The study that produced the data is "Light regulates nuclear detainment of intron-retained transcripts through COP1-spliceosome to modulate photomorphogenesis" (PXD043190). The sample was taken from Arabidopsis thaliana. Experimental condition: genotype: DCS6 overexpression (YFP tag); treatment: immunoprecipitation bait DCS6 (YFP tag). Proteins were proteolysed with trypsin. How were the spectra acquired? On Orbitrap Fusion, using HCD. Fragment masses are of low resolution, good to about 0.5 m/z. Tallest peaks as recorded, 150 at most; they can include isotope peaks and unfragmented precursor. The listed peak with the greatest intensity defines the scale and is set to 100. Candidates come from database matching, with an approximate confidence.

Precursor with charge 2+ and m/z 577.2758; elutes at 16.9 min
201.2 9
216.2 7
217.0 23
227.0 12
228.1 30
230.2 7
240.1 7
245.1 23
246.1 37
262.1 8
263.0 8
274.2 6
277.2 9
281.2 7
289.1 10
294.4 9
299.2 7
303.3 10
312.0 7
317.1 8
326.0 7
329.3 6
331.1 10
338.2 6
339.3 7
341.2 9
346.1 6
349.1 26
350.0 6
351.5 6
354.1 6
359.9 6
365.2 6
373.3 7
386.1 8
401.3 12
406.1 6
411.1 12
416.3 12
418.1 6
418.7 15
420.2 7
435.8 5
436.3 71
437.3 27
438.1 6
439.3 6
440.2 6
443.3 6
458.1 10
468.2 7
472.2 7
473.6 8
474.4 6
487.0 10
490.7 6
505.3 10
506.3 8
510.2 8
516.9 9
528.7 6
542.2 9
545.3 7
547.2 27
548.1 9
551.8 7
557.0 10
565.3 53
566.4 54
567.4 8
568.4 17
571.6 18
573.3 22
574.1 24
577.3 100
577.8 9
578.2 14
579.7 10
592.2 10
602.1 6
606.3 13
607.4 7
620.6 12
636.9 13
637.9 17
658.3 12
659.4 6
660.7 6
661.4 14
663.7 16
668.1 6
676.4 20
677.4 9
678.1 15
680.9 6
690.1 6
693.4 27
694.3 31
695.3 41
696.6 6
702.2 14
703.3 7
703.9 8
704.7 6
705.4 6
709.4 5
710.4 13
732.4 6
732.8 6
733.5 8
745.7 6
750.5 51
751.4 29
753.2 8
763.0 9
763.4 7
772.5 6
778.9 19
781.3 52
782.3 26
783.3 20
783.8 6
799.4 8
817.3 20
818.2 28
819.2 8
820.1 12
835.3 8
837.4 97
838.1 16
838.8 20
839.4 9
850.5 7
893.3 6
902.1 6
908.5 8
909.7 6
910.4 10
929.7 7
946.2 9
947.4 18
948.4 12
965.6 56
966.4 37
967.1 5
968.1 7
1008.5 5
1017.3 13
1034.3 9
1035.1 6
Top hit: STGASGSTSGSVR
Confidence in the match: almost certain
Mods: none
Elemental formula: C43H76N16O21
Mass error: -0.0 ppm
Explained intensity: 23%
Bond coverage: 8 of 12
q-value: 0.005
Protein's organism: Arabidopsis thaliana
Neutral mass: 1152.537 Da
Residues the ladder does not order: S1-T2, S9-S11, V12-R13
Annotation: 228.1: b3-H2O+, 246.1: b3+, 274.2: y2+, 299.2: b4-H2O+, 317.1: b4+, 401.3: y4-NH3+, 443.3: b6-H2O+, 505.3: y5+, 568.4: prec-H2O++, 606.3: y6+, 676.4: y7-NH3+, 677.4: y7-NH3+ M+1, 693.4: y7+, 732.4: y8-H2O+, 750.5: y8+, 751.4: y8+ M+1, 837.4: y9+, 908.5: y10+, 965.6: y11+, 966.4: y11+ M+1